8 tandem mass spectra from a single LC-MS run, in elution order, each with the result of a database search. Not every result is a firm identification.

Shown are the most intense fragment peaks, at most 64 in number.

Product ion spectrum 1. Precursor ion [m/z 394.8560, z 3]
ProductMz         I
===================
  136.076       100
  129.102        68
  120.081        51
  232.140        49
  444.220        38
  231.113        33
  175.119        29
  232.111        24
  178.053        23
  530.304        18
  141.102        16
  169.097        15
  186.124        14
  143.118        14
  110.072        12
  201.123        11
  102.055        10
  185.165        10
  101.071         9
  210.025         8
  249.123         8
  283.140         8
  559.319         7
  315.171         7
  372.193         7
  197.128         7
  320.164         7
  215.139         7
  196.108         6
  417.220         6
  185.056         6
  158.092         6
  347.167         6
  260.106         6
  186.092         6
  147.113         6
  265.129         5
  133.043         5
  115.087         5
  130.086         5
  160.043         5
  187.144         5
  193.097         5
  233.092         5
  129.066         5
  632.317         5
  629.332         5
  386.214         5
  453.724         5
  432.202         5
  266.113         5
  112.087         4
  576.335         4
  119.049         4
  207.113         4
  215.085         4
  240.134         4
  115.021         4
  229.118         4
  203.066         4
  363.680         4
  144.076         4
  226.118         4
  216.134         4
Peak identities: 102.06 -> a1, 112.09 -> immonium R-NH3, 120.08 -> immonium F, 136.08 -> immonium Y, 158.09 -> y1-NH3, 175.12 -> y1, 232.14 -> y2, 249.12 -> a2, 315.17 -> y5++, 347.17 -> y3, 363.68 -> y6-NH3++, 372.19 -> y6++, 444.22 -> y4, 453.72 -> y7++, 629.33 -> y5
Proposed peptides:
  EFYNK(cam)PDGR, 0.90

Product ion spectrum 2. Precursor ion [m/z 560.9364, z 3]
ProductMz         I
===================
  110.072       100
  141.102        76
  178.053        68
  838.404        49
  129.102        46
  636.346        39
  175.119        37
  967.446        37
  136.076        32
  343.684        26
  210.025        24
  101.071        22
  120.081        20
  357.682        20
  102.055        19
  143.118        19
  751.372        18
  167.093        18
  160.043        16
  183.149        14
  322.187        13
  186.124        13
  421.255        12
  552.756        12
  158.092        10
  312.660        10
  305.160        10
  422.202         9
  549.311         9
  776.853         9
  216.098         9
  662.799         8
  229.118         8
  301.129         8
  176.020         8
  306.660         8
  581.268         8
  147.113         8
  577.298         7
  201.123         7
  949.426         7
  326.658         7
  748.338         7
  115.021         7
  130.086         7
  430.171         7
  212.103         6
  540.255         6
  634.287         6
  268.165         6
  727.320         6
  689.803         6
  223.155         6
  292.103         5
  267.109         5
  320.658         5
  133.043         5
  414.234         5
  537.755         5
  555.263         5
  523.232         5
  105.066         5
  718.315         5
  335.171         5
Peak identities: 101.07 -> immonium Q, 102.06 -> immonium E, 110.07 -> immonium H, 120.08 -> immonium F, 136.08 -> immonium Y, 158.09 -> y1-NH3, 175.12 -> y1, 186.12 -> b1, 201.12 -> internal-VE-CO, 216.10 -> internal-SQ, 229.12 -> internal-VE, 267.11 -> internal-HE, 268.17 -> b2-NH3, 301.13 -> internal-YH, 305.16 -> y2-NH3, 322.19 -> y2, 357.68 -> b5++, 414.23 -> b3, 421.26 -> y3, 422.20 -> b6++, 430.17 -> internal-EYH, 523.23 -> b8++, 549.31 -> y4, 552.76 -> y9++, 555.26 -> precursor-NH3+++, 577.30 -> b4, 634.29 -> y10++, 636.35 -> y5, 689.80 -> y11-H2O++, 748.34 -> y12++, 751.37 -> y6, 838.40 -> y7, 967.45 -> y8
Proposed peptides:
  (cam)-KVEYHESDSQVFR, 0.50
  KVE(cam)YHESDSQVFR, 0.20
  none of these, 0.30
The doubt is over which residue is modified.

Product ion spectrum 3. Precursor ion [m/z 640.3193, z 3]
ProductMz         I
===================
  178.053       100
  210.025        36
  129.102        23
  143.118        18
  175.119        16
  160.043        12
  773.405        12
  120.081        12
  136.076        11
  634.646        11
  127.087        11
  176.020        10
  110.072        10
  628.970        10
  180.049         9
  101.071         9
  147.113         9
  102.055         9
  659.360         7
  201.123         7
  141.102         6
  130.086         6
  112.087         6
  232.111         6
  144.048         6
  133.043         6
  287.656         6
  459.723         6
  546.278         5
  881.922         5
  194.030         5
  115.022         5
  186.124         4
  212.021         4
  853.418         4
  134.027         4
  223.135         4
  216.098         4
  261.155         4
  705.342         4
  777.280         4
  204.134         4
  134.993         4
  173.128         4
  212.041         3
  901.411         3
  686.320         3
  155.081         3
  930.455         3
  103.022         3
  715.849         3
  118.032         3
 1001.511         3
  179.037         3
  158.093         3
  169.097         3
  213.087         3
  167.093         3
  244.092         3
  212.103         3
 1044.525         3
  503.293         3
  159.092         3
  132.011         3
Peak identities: 101.07 -> immonium Q, 102.06 -> immonium E, 112.09 -> immonium R-NH3, 120.08 -> immonium F, 158.09 -> y1-NH3, 175.12 -> y1, 223.14 -> y3++, 287.66 -> y4++, 459.72 -> y7++, 546.28 -> b4, 634.65 -> precursor-NH3+++, 659.36 -> b5, 686.32 -> y5-NH3, 715.85 -> y12++, 773.41 -> b6, 853.42 -> y14++, 901.41 -> y7-NH3, 1001.51 -> b8
Proposed peptides:
  (cam)-RFQGINVENTEENRR, 0.70
  none of these, 0.30

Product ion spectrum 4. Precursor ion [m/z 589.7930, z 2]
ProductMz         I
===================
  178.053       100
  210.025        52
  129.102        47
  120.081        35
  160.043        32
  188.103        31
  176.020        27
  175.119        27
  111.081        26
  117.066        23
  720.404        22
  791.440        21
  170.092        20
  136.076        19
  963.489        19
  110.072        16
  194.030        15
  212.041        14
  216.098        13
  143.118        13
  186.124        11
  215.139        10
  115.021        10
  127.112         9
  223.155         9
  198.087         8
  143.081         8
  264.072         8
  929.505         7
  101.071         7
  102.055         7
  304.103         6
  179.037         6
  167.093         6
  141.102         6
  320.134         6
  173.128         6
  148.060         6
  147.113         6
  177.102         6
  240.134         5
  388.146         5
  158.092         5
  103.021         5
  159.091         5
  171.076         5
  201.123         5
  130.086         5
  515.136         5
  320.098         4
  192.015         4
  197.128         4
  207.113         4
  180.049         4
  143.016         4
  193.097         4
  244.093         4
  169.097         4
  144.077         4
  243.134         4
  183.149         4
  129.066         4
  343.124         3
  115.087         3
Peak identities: 117.07 -> a1, 120.08 -> immonium F, 158.09 -> y1-NH3, 175.12 -> y1, 188.10 -> a2, 198.09 -> b2-H2O, 216.10 -> b2, 244.09 -> internal-AGD, 388.15 -> b4, 720.40 -> y6, 791.44 -> y7, 963.49 -> y9
Proposed peptides:
  (cam)-SAGDAPLSFTR, 0.35
  none of these, 0.65

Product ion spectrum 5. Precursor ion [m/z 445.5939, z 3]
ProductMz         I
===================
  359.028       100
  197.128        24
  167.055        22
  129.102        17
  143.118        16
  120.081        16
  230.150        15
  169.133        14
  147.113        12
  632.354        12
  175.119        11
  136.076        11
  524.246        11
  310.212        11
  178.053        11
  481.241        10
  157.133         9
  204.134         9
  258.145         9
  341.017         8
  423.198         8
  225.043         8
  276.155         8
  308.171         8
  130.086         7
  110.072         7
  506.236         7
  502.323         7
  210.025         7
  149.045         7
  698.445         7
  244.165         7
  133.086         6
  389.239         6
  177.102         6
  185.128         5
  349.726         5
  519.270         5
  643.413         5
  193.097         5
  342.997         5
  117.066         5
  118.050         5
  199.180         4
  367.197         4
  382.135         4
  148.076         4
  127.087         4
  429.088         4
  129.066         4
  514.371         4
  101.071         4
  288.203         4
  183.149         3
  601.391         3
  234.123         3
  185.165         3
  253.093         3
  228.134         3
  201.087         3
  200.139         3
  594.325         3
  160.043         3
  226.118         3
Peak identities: 110.07 -> immonium H, 129.10 -> y1-H2O, 130.09 -> y1-NH3, 143.12 -> a1, 147.11 -> y1, 258.15 -> y2-H2O, 276.16 -> y2, 308.17 -> b2, 310.21 -> internal-IPV, 349.73 -> y6++, 389.24 -> y3, 423.20 -> b3, 502.32 -> y4, 506.24 -> b4-H2O, 524.25 -> b4, 601.39 -> y5, 698.45 -> y6
Proposed peptides:
  (cam)-LHDTIPVIIEK, 0.50
  LH(cam)DTIPVIIEK, 0.20
  none of these, 0.30
The doubt is over which residue is modified.

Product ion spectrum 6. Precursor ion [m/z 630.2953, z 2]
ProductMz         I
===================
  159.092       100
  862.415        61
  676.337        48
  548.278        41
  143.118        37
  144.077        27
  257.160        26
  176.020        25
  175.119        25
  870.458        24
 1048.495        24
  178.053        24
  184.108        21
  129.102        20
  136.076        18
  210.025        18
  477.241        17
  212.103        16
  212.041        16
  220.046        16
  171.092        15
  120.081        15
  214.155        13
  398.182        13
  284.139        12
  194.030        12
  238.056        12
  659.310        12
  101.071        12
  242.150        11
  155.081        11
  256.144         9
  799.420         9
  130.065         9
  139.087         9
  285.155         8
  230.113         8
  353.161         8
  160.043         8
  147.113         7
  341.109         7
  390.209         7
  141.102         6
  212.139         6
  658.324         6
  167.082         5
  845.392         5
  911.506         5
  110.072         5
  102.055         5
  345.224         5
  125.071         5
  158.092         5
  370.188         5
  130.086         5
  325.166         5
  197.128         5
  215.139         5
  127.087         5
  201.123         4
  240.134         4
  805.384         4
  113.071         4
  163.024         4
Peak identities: 101.07 -> immonium Q, 158.09 -> y1-NH3, 159.09 -> immonium W, 175.12 -> y1, 184.11 -> a2, 212.10 -> b2, 256.14 -> internal-PW-CO, 284.14 -> internal-PW, 370.19 -> a3, 390.21 -> y3, 398.18 -> b3, 477.24 -> y4, 548.28 -> y5, 658.32 -> y6-H2O, 659.31 -> y6-NH3, 676.34 -> y6, 845.39 -> y7-NH3, 862.42 -> y7, 1048.50 -> y8
Proposed peptides:
  (cam)-GPWWQASTNR, 0.40
  none of these, 0.60

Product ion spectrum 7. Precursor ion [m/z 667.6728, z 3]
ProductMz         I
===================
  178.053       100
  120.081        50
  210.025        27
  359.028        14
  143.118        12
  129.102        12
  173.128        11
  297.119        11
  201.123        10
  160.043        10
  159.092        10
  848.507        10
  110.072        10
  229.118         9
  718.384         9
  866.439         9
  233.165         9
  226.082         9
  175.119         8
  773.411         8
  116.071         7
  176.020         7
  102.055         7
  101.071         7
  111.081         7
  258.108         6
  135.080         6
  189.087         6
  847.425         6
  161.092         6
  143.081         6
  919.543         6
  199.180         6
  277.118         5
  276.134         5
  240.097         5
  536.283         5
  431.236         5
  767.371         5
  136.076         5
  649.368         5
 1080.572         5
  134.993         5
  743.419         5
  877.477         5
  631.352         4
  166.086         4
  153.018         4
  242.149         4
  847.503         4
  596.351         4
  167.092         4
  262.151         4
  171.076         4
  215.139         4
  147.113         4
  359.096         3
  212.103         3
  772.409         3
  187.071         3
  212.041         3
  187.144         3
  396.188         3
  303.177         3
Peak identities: 101.07 -> immonium Q, 102.06 -> immonium E, 110.07 -> immonium H, 120.08 -> immonium F, 175.12 -> y1, 212.10 -> b4++, 303.18 -> y2, 431.24 -> y3, 536.28 -> b5, 631.35 -> y5, 649.37 -> b6, 718.38 -> y6, 847.43 -> y7, 877.48 -> b8
Proposed peptides:
  VDHALLLDFEESSLQQR via the M+1 peak, 0.98

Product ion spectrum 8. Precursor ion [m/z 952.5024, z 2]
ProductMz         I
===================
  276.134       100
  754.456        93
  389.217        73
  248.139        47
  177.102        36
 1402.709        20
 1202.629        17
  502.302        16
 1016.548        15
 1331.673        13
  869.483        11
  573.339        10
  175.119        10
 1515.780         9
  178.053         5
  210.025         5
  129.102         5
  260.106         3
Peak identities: 175.12 -> y1, 177.10 -> a1, 248.14 -> a2, 276.13 -> b2, 389.22 -> b3, 502.30 -> b4, 573.34 -> b5, 754.46 -> y7, 869.48 -> y8, 1016.55 -> y9, 1202.63 -> y10, 1331.67 -> y11, 1402.71 -> y12, 1515.78 -> y13
Proposed peptides:
  (cam)-FALIAEWFDPQAAIVR, 0.75
  none of these, 0.25

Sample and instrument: The material is from Macrostomum lignano. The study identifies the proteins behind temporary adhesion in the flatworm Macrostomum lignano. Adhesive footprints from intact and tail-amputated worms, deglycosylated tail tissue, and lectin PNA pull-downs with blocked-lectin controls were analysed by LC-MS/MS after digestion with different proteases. The sample: strain: DV1; material: adhesive footprints. The peptides result from digestion with trypsin. Instrument = Q Exactive; fragmentation = HCD.